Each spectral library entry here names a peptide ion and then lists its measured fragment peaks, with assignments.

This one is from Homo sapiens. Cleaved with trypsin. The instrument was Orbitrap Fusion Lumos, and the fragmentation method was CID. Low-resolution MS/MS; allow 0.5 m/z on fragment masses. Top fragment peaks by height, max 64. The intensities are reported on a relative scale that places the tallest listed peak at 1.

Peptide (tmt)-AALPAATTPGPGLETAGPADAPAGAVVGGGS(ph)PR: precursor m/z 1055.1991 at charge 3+
<peaks>
485.32	0.183 [b3]
512.28	0.094 [y6-98 or b9(2+)]
610.19	0.219 [y6]
611.21	0.089 [y6+i]
653.36	0.089 [b5]
680.82	0.084 [y16-98(2+)]
709.24	0.205 [y7]
724.33	0.111 [b6]
729.81	0.274 [y16(2+)]
758.48	0.337 [y17(2+)]
793.94	0.096 [y18(2+)]
808.22	0.138 [y8]
815.92	0.212 [b16-18(2+)]
825.43	0.317 [b7]
843.37	0.125
844.50	0.178 [y19(2+) or b17-18(2+)]
853.61	0.167 [b17(2+)]
876.19	0.235
908.52	0.244 [b8-18]
925.49	0.084
926.48	1.000 [b8]
928.25	0.151
936.08	0.158
957.33	0.163
964.43	0.083
965.65	0.086 [y21(2+)]
983.93	0.196
986.05	0.103
989.86	0.506
990.94	0.139
1006.12	0.477
1007.24	0.111
1010.70	0.144
1028.21	0.126
1030.49	0.786 [b21(2+)]
1031.76	0.102
1035.16	0.207
1036.06	0.102
1037.40	0.203
1039.20	0.326
1043.18	0.317
1070.66	0.407
1080.48	0.118 [b10]
1104.46	0.578 [y12]
1105.65	0.141 [y12+i]
1119.55	0.747 [y25(2+)]
1120.39	0.086
1134.45	0.185
1169.97	0.126 [y26(2+)]
1175.67	0.245
1187.54	0.084
1228.36	0.112 [b26(2+)]
1233.58	0.360
1234.66	0.090
1277.75	0.157 [b27(2+)]
1284.79	0.113
1290.77	0.145
1347.89	0.147 [y31-98(2+) or b13]
1458.68	0.182 [y16]
1476.83	0.123 [b14]
1515.69	0.233 [y17]
1648.88	0.298 [b16]
1649.86	0.089 [b16+i]
1705.93	0.119 [b17]
</peaks>
Match probability: 0.99

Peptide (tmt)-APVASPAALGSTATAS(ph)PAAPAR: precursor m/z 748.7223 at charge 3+
<peaks>
343.17	0.493 [y3]
344.16	0.076
412.39	0.071
414.31	0.115 [y4]
447.81	0.116 [y10-98(2+) or b8(2+)]
504.22	0.073 [b9(2+)]
533.03	0.268 [b10(2+)]
567.48	0.077 [b11-18(2+)]
568.42	0.081 [b4]
576.45	0.107 [b11(2+)]
582.36	0.396 [y6]
583.24	0.092 [y6+i]
609.06	0.148
618.01	0.257 [b12-18(2+)]
633.27	0.051
649.12	0.185
651.29	0.147 [y7-98]
653.56	0.674 [b13-18(2+)]
655.30	0.102 [b5]
658.74	0.126
662.33	0.114 [b13(2+) or y15-98(2+)]
666.78	0.055 [y14-18(2+)]
683.62	0.053
690.95	0.083
695.32	0.068
698.65	0.063
699.91	0.434
704.24	0.458
707.29	1.000
722.19	0.084 [y8-98]
724.28	0.281 [a6]
725.03	0.177
727.50	0.057
729.33	0.121
730.99	0.332
732.14	0.110
732.82	0.085
735.84	0.053
736.94	0.482
738.30	0.054
739.64	0.865 [b15-18(2+)]
773.61	0.054
774.53	0.078
782.93	0.329 [b16-98(2+)]
820.30	0.137 [y8]
823.32	0.139 [b7 or y9-98]
828.17	0.050
831.24	0.351
832.40	0.406 [b16(2+)]
866.49	0.056
894.44	0.109 [b8 or y10-98]
902.54	0.410 [b19-98(2+)]
903.53	0.115
907.52	0.099
916.04	0.186 [b18(2+)]
921.28	0.190 [y9]
922.22	0.067 [y9+i]
942.22	0.163
942.93	0.137
951.65	0.853 [b19(2+)]
992.28	0.085 [y10]
1007.48	0.110 [b9]
1008.50	0.054 [b9+i]
1496.11	0.054
</peaks>
Match probability: 0.95